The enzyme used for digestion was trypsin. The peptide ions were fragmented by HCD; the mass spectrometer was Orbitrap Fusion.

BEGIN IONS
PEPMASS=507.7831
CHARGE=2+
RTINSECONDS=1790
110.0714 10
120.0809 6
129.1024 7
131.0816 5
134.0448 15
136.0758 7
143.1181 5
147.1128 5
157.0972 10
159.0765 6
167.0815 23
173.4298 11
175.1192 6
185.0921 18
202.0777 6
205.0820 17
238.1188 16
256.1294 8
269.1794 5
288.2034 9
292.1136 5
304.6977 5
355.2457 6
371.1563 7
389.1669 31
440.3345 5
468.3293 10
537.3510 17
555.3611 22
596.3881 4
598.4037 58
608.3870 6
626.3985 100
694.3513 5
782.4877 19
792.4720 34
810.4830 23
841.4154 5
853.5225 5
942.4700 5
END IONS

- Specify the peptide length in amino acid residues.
  Its length is 10 residues.

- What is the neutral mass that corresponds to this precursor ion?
  It is 1013.552 Da, since (m/z − 1.00728) × 2 gives that value.

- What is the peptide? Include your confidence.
  RVVISAPSAD
Confidence: very strong, 99%

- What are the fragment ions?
  int(SA-CO)	131.0816
y1+	134.0448
int(PS-CO)	157.0972
int(SA)	159.0765
int(PS-H2O)	167.0815
int(PS)	185.0921
y2+	205.0820
int(SAP-H2O)	238.1188
int(SAP)	256.1294
b5-H2O++	269.1794
y3+	292.1136
b6-H2O++	304.6977
b3+	355.2457
y4-H2O+	371.1563
y4+	389.1669
a4+	440.3345
b4+	468.3293
b5-H2O+	537.3510
b5+	555.3611
a6+	598.4037
b6-H2O+	608.3870
b6+	626.3985
a8+	782.4877
b8-H2O+	792.4720
b8+	810.4830

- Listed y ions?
  y1, y2, y3 and y4.

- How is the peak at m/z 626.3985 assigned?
  That's b6+ at m/z 626.3985, in other words the first 6 residues (RVVISA), charge 1+.

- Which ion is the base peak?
  The ion at m/z 626.3985 is b6+, corresponding to the first 6 residues (RVVISA), charge 1+.